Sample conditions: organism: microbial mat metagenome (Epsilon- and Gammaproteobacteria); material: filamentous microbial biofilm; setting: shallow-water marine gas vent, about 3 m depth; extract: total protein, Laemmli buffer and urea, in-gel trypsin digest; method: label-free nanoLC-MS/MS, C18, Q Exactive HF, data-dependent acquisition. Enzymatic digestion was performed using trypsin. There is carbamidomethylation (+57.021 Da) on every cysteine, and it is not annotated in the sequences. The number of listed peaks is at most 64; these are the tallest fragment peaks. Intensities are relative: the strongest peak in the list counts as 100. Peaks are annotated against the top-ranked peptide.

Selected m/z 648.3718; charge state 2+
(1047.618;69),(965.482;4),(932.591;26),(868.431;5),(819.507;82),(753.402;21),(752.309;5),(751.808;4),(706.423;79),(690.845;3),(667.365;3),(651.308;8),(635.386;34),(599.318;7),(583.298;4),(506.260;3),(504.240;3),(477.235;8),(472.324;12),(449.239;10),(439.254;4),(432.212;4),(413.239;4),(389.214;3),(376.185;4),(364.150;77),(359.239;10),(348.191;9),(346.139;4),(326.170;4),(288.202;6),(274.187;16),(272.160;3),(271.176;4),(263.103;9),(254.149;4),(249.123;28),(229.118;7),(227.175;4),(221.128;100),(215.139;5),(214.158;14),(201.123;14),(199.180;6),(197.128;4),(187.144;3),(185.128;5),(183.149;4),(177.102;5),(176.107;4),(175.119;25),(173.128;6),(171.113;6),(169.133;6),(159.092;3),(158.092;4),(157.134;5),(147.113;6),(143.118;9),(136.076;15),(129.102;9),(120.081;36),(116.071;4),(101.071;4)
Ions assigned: 221.128: a(2)+; 819.507: y(7)+; 706.423: y(6)+; 364.150: b(3)+; 1047.618: y(9)+; 120.081: Imm-F; 635.386: y(5)+; 249.123: b(2)+; 932.591: y(8)+; 175.119: y(1)+; 136.076: Imm-Y; 201.123: int DI-CO; 472.324: y(4)+; 359.239: y(3)+; 449.239: a(4)+; 263.103: int FD; 348.191: int LAY; 477.235: b(4)+; 229.118: int DI; 199.180: int IL-CO; 288.202: y(2)+; 185.128: int LA; 157.134: int LA-CO; 346.139: b(3)-H2O+; 158.092: y(1)-NH3+; 376.185: int FDI; 271.176: y(2)-NH3+; 227.175: int IL; 413.239: int DILA
ID: TFDILAYLALR
Chance of being right: 99%
PTMs: none; Molecular formula: C62H98N14O16; Precursor error: +0.4 ppm; Bond coverage: 9 of 10; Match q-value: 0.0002; Neutral mass: 1294.729 Da; Order not shown by the fragments: T1-F2